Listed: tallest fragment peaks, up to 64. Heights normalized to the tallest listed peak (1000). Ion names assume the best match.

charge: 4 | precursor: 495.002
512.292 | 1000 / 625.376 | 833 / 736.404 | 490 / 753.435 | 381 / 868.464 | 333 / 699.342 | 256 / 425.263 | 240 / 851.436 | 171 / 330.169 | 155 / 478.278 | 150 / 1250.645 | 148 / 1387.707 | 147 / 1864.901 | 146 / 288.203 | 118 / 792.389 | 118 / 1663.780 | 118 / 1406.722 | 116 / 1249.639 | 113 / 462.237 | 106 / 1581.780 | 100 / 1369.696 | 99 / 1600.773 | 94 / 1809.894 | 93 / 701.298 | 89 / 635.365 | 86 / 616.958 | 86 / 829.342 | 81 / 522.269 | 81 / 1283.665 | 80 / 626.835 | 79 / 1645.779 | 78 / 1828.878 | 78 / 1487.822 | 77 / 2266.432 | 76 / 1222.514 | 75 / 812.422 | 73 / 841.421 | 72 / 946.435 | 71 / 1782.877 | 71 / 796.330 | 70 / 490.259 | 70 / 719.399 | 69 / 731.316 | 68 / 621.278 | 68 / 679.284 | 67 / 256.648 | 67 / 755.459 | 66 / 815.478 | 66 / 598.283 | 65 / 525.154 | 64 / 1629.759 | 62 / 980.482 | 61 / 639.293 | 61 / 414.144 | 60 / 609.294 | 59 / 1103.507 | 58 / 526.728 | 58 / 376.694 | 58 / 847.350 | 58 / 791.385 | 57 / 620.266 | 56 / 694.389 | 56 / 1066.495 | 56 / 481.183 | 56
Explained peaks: 288.203 [y2+ +LR] | 425.263 [y3+ +H] | 512.292 [y4+ +S] | 256.648 [y4++] | 851.436 [y7+ +MAH]
Best match: QMHLM[+15.9949]IDQLMAHSHLR
Assignment confidence: 55%
Other possibilities: QM[+15.9949]HLMIDQLMAHSHLR, 20%
The doubt is over which residue is modified.
Neutral mass: 1975.979 Da

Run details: Taxonomy: Mus musculus. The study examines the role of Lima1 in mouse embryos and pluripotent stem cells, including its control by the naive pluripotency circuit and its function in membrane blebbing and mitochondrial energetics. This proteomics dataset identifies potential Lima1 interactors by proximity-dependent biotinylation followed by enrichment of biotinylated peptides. Sample details: treatment: proximity-dependent biotinylation of Lima1 interactors; extract: anti-biotin antibody enrichment of biotinylated peptides. The proteins were cleaved with trypsin. The experiment used timsTOF Pro as its mass spectrometer. Fragment peaks have been charge-reduced to 1+ wherever their charge could be determined.